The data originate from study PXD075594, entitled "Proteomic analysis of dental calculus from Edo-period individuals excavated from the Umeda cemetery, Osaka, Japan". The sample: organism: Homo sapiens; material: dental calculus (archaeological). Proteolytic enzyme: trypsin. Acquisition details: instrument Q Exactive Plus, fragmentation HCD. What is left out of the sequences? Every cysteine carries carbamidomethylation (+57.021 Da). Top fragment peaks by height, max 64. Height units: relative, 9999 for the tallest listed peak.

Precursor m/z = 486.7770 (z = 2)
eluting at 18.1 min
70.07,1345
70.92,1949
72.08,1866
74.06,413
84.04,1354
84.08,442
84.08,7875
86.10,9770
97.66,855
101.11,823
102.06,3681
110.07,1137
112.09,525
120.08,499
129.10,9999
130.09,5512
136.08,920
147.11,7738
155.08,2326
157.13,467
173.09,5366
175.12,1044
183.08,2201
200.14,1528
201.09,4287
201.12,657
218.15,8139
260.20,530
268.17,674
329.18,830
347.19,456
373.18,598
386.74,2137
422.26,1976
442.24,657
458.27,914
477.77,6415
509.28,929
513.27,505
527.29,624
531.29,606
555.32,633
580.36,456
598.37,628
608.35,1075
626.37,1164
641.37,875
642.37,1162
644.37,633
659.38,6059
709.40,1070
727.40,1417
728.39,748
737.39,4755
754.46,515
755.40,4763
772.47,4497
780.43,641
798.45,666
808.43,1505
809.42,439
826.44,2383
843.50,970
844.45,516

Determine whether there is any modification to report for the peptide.
No.

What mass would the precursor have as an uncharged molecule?
971.539 Da, which is the difference m/z − 1.00728 multiplied by 2.

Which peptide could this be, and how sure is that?
EAIGRVEAK [0.99]

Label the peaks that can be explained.
147.11 is y1, 218.15 is y2, 347.19 is y3, 659.38 is y6, 772.47 is y7, 386.74 is y7++, 843.50 is y8, 422.26 is y8++, 201.09 is b2, 527.29 is b5, 626.37 is b6, 755.40 is b7, 826.44 is b8, 129.10 is y1-H2O, 130.09 is y1-NH3, 200.14 is y2-H2O, 201.12 is y2-NH3, 329.18 is y3-H2O, 641.37 is y6-H2O, 754.46 is y7-H2O, 183.08 is b2-H2O, 509.28 is b5-H2O, 608.35 is b6-H2O, 737.39 is b7-H2O, 808.43 is b8-H2O, 809.42 is b8-NH3, 102.06 is a1, 173.09 is a2, 598.37 is a6, 798.45 is a8, 477.77 is precursor-H2O++, 442.24 is int. GRVE, 72.08 is immonium V, 84.04 is immonium E-H2O, 84.08 is immonium K-NH3, 86.10 is immonium L/I, 101.11 is immonium K, 112.09 is immonium R-NH3

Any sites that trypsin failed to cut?
Yes; the enzyme missed 1, after R5.

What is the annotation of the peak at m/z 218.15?
The signal at m/z 218.15 is annotated y2: the last 2 residues (AK), charge 1+.

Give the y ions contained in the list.
y1, y2, y3, y6, y7 and y8.